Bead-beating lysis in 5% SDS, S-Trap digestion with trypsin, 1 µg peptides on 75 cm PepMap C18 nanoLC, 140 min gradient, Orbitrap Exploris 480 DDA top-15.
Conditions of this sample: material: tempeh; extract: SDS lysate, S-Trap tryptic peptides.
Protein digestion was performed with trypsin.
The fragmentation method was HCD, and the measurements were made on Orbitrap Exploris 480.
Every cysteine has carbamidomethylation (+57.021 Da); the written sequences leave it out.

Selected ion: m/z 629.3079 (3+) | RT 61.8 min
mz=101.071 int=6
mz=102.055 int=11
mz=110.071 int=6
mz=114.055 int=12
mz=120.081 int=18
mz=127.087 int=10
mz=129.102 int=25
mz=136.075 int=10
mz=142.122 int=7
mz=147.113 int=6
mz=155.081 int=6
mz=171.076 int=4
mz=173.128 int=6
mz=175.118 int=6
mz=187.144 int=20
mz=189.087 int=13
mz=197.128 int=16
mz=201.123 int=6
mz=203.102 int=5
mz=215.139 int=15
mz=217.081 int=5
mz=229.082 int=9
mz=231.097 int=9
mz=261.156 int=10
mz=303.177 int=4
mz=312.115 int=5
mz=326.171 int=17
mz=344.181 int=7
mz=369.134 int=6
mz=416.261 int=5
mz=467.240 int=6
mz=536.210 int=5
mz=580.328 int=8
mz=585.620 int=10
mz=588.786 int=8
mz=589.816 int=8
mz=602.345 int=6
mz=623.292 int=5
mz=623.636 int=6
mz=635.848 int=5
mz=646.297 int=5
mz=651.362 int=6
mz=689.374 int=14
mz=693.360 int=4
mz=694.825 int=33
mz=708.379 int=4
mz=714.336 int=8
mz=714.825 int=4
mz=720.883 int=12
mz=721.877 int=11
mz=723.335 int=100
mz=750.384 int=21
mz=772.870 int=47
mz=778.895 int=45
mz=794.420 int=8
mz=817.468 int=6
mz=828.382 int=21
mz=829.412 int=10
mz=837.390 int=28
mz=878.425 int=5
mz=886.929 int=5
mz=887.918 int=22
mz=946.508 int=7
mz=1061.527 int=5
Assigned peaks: 114.055 b1; 129.102 y1-H2O; 147.113 y1; 229.082 b2; 261.156 y2; 312.115 b3-H2O; 536.210 y4; 623.636 precursor-NH3 3+; 635.848 y11 2+; 693.360 y12 2+; 721.877 y13 2+; 750.384 y14 2+; 778.895 y15 2+; 829.412 y16 2+; 878.425 y17-NH3 2+; 886.929 y17 2+
Peptide: (+42.01)-ADTGGGDAVRPVVICDNK 0.99
Modifications: acetylation on the N-terminus
Precursor mass error: +1.0 ppm
Bond coverage: 10 of 17
Observed mass: 1884.902 Da
Looks chimeric with: LTEVGPDDDEKSWLQR (3+, m/z 629.97): 175.118 y1; 215.139 b2; 303.177 y2; 344.181 b3; 416.261 y3; 689.374 y5; 817.468 y6; 946.508 y7